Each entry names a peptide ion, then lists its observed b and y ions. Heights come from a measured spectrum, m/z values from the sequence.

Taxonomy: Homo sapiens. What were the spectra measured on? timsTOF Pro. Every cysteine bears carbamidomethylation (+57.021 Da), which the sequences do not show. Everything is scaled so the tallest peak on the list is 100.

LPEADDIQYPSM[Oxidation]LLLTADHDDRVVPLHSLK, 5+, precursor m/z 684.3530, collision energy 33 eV
260.197, 17 = y2; 340.187, 27 = b3; 347.229, 20 = y3; 411.224, 23 = b4; 484.288, 3 = y4; 524.835, 33 = y9(2+); 526.251, 23 = b5; 582.348, 22 = y10(2+); 639.862, 29 = y11(2+); 641.278, 100 = b6;
694.425, 33 = y6; 708.391, 74 = y12(2+); 754.362, 28 = b7; 765.905, 24 = y13(2+); 793.493, 11 = y7; 801.423, 9 = y14(2+); 851.947, 30 = y15(2+); 882.420, 19 = b8; 892.561, 7 = y8; 908.489, 35 = y16(2+);
965.031, 30 = y17(2+); 1021.573, 8 = y18(2+); 1045.484, 12 = b9; 1138.607, 13 = y20(2+)

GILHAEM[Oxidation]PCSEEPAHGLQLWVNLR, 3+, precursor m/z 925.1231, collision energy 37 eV
288.203, 72 = y2; 402.246, 35 = y3; 421.256, 11 = b4; 492.293, 80 = b5; 501.314, 76 = y4; 618.354, 68 = y10(2+); 621.268, 49 = b11(2+); 621.336, 91 = b6; 687.394, 44 = y5; 702.399, 32 = y12(2+);
766.920, 66 = y13(2+); 768.371, 72 = b7; 769.834, 76 = b14(2+); 838.364, 55 = b15(2+); 923.417, 90 = b17(2+); 928.536, 85 = y7; 1003.499, 49 = y17(2+); 1025.454, 40 = b9; 1043.988, 55 = b19(2+); 1077.017, 53 = y18(2+);
1098.642, 24 = y9; 1137.028, 81 = b20(2+); 1141.538, 53 = y19(2+); 1177.057, 100 = y20(2+); 1245.586, 77 = y21(2+); 1370.572, 12 = b12

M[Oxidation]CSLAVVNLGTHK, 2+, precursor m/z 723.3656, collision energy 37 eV
284.172, 48 = y2; 308.073, 34 = b2; 395.105, 100 = b3; 442.241, 17 = y4; 555.325, 28 = y5; 579.227, 32 = b5; 669.368, 59 = y6; 678.295, 28 = b6; 768.436, 38 = y7; 777.363, 28 = b7;
867.505, 8 = y8; 938.542, 39 = y9; 1051.626, 32 = y10; 1138.658, 7 = y11

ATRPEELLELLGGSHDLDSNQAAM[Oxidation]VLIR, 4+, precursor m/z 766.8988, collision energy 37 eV
288.203, 9 = y2; 329.193, 16 = b3; 342.669, 21 = b6(2+); 359.718, 4 = y6(2+); 395.236, 23 = y7(2+); 399.211, 16 = b7(2+); 401.287, 38 = y3; 455.753, 23 = b8(2+); 459.266, 4 = y8(2+); 500.355, 59 = y4;
516.287, 27 = y9(2+); 520.275, 58 = b9(2+); 555.289, 28 = b5; 576.817, 47 = b10(2+); 633.359, 19 = b11(2+); 647.391, 43 = y5; 684.331, 40 = b6; 718.428, 100 = y6; 789.465, 31 = y7; 797.415, 28 = b7;
799.901, 14 = y14(2+); 859.939, 20 = b16(2+); 871.928, 16 = y16(2+); 900.439, 25 = y17(2+); 910.499, 31 = b8; 916.481, 37 = b17(2+); 917.524, 19 = y8; 956.981, 20 = y18(2+); 973.995, 39 = b18(2+); 1013.523, 12 = y19(2+);
1017.511, 29 = b19(2+); 1039.542, 30 = b9; 1074.532, 17 = b20(2+); 1078.044, 16 = y20(2+); 1118.599, 3 = y10; 1138.561, 7 = b21(2+); 1152.626, 27 = b10; 1209.598, 30 = b23(2+); 1445.734, 15 = b27(2+)

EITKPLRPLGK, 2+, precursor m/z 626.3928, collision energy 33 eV
243.134, 8 = b2; 344.182, 7 = b3; 414.271, 9 = y4; 569.329, 6 = b5; 570.372, 11 = y5; 683.456, 17 = y6; 780.509, 100 = y7; 838.515, 6 = b7; 908.604, 9 = y8; 935.567, 6 = b8;
1009.652, 6 = y9; 1048.651, 1 = b9; 1105.673, 5 = b10; 1122.736, 1 = y10

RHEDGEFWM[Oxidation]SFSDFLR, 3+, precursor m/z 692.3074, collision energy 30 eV
269.622, 44 = b4(2+); 288.203, 19 = y2; 294.167, 5 = b2; 298.133, 28 = b5(2+); 362.654, 27 = b6(2+); 392.703, 35 = y6(2+); 423.210, 16 = b3; 435.271, 37 = y3; 436.188, 28 = b7(2+); 436.219, 24 = y7(2+);
509.737, 30 = y8(2+); 529.228, 45 = b8(2+); 538.237, 41 = b4; 550.298, 35 = y4; 595.258, 23 = b5; 602.746, 70 = b9(2+); 602.776, 27 = y9(2+); 637.330, 86 = y5; 646.262, 31 = b10(2+); 676.311, 27 = y10(2+);
719.796, 9 = b11(2+); 724.301, 58 = b6; 763.312, 22 = b12(2+); 784.399, 66 = y6; 871.369, 68 = b7; 871.431, 100 = y7; 894.360, 19 = b14(2+); 1018.466, 22 = y8; 1057.449, 36 = b8; 1204.484, 10 = b9;
1204.546, 12 = y9

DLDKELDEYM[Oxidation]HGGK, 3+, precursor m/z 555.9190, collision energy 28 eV
261.156, 62 = y3; 354.660, 100 = y6(2+); 398.215, 85 = y4; 476.695, 78 = y8(2+); 545.250, 64 = y5; 601.283, 67 = b5; 708.313, 27 = y6; 719.319, 74 = y12(2+)